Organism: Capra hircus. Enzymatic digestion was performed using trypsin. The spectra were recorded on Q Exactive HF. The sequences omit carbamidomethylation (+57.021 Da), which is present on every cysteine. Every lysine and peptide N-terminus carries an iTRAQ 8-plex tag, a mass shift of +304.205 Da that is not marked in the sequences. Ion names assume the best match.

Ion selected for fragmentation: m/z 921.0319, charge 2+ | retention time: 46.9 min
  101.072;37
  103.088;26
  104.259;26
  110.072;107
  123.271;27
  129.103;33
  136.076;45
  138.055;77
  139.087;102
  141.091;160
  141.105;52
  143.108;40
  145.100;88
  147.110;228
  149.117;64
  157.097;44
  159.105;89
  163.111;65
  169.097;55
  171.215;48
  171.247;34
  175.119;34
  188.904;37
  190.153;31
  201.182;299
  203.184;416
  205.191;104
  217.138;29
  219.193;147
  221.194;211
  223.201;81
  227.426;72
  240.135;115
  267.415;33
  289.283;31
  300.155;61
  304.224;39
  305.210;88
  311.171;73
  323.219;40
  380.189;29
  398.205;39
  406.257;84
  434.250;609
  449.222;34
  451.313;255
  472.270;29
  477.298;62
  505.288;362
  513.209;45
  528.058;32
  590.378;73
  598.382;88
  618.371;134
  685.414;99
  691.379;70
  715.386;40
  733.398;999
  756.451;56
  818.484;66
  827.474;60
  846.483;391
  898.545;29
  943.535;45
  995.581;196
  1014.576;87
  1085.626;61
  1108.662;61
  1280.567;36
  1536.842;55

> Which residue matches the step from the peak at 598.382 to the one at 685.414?
With a residue mass of 87.032, serine (S) matches the gap of 87.032.

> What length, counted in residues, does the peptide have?
Peptide length = 12 residues.

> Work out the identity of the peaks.
y1 +K (451.313); y2 +F (598.382); y3 +S (685.414); y4 +A (756.451); y5 +A (827.474); y7 +PA (995.581); y8 +L (1108.662); b1 +E (434.250); b2 +A (505.288); b3 +L (618.371); b4 +D (733.398); b5 +L (846.483); b6 +P (943.535); b7 +A (1014.576); b4-18 (715.386); a1 (406.257); a2 (477.298); a3 (590.378); a5 (818.484); int PA (169.097); int PAA (240.135); int ALD (300.155); int PAAA (311.171); cleaved tag (305.210)

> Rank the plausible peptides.
EALDLPAAASFK (confidence 99%)

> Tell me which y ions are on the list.
y1, y2, y3, y4, y5, y7 and y8.

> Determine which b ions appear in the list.
b1, b2, b3, b4, b5, b6 and b7.

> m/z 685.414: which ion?
The ion at m/z 685.414 is y3, corresponding to the last 3 residues (SFK), charge 1+.

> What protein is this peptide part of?
Bifunctional purine biosynthesis protein ATIC (ATIC, A0A452F6I8), residues 255 to 266.